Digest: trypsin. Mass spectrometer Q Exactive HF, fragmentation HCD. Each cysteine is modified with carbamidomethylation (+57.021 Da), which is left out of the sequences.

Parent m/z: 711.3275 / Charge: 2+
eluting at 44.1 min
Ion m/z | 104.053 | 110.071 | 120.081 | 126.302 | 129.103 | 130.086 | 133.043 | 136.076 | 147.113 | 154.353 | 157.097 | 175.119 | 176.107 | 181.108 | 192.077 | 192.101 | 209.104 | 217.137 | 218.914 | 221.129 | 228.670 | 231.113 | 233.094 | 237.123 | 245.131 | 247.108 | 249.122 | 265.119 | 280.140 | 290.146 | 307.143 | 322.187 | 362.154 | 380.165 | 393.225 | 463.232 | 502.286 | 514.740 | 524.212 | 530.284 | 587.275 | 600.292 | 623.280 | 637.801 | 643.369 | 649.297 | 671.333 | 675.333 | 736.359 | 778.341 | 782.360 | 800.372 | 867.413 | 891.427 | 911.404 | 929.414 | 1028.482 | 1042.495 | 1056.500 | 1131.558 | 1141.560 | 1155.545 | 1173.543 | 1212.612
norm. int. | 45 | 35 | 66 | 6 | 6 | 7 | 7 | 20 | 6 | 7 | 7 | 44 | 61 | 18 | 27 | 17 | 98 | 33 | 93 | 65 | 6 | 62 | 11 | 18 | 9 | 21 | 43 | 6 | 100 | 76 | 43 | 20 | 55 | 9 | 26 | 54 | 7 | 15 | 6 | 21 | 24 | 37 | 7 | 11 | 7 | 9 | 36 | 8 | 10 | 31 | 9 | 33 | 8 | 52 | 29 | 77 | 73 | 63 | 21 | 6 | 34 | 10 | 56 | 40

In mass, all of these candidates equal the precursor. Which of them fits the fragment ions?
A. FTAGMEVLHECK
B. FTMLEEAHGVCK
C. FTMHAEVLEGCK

B

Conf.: probable
Ion assignments: 147.113: y1 +K; 307.143: y2 +C; 463.232: y4 +GV; 600.292: y5 +H; 671.333: y6 +A; 800.372: y7 +E; 929.414: y8 +E; 1042.495: y9 +L; 1173.543: y10 +M; 587.275: y10 2+; 637.801: y11 2+ +T; 249.122: b2 +FT; 380.165: b3 +M; 129.103: y1-H2O; 130.086: y1-NH3; 782.360: y7-H2O; 911.404: y8-H2O; 231.113: b2-H2O; 362.154: b3-H2O; 221.129: a2; 157.097: int GV; 217.137: int ML-CO; 233.094: int TM; 245.131: int ML; 104.053: imm(M); 110.071: imm(H); 120.081: imm(F); 133.043: imm(C(cam))
Another precursor seems to contribute: AHALHIELMDDR/2 at m/z 710.85, with 175.119: y1; 209.104: b2; 280.140: b3; 290.146: y2; 393.225: b4; 530.284: b5; 643.369: b6; 649.297: y5; 778.341: y6; 891.427: y7; 1028.482: y8; 1131.558: b10; 1141.560: y9; 1212.612: y10